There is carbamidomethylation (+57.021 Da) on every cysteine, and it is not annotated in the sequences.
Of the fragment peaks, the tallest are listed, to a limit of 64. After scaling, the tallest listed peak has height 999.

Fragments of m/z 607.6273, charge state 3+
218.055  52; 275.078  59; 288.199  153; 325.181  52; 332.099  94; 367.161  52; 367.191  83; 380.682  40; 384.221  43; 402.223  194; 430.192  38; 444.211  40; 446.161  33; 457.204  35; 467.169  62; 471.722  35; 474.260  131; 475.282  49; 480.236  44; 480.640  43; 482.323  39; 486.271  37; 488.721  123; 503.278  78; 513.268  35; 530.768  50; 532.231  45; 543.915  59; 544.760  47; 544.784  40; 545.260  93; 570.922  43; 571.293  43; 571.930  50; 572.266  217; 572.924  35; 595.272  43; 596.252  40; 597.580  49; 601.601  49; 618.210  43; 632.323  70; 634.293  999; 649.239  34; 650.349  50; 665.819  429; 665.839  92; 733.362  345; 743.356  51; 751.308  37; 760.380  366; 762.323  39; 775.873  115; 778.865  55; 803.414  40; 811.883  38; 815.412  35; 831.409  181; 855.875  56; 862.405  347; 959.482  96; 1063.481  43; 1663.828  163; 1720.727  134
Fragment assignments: 288.20 y2 | 474.26 y4 | 634.29 y5 | 733.36 y6 | 367.19 y6^2 | 862.41 y7 | 595.27 y10^2 | 503.28 b5 | 632.32 b6 | 760.38 b7 | 831.41 b8 | 959.48 b9 | 480.24 b9^2 | 544.76 b10^2 | 384.22 b4-H2O | 743.36 b7-NH3 | 471.72 b9-NH3^2 | 475.28 a5 | 803.41 a8 | 430.19 internal-TEQA | 457.20 internal-EQAQ
Candidate sequences:
- KTATTEQAQEVCADIR [99%]
Modifications: only the fixed ones
Calculated mass: 1819.8734 Da
Precursor error: -7.3 ppm
Cleavages seen: 9 of 15
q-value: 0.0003
Neutral mass: 1819.860 Da
Termini: one end was not made by the enzyme
Order taken from the database: K1-T5, A13-D14, I15-R16

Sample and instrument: The sample was digested using trypsin.